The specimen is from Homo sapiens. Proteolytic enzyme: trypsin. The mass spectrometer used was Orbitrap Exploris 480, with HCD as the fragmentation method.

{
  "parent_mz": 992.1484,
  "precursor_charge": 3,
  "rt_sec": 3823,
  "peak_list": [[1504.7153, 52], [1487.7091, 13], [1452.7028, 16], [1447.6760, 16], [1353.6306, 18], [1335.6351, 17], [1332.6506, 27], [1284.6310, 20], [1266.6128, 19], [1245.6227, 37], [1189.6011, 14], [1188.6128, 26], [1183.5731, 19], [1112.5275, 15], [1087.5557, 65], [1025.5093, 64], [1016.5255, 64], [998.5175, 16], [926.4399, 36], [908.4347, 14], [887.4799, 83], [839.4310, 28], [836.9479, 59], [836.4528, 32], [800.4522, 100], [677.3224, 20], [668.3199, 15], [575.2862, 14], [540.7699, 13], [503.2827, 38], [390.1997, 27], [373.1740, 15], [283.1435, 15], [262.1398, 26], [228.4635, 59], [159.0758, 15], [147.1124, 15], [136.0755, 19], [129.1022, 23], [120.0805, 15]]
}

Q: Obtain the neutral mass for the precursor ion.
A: 2973.423 Da = 3 × (m/z − 1.00728).

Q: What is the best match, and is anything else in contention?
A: GEPFASHSLVSATSVGDSGTAESPSLLQDK (prob. 99%)

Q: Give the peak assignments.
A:
F immonium	120.0805
y1-H2O	129.1022
y1	147.1124
a2	159.0758
y2	262.1398
y3-NH3	373.1740
y3	390.1997
y4	503.2827
b14-H2O^2	677.3224
y7	800.4522
y8	887.4799
b9-H2O	908.4347
b9	926.4399
y9-H2O	998.5175
y9	1016.5255
b10	1025.5093
y10	1087.5557
b11	1112.5275
b12	1183.5731
y11	1188.6128
y12	1245.6227
b13-H2O	1266.6128
b13	1284.6310
y13	1332.6506
b14-H2O	1353.6306
y14	1447.6760
b15-H2O	1452.7028
y15-NH3	1487.7091
y15	1504.7153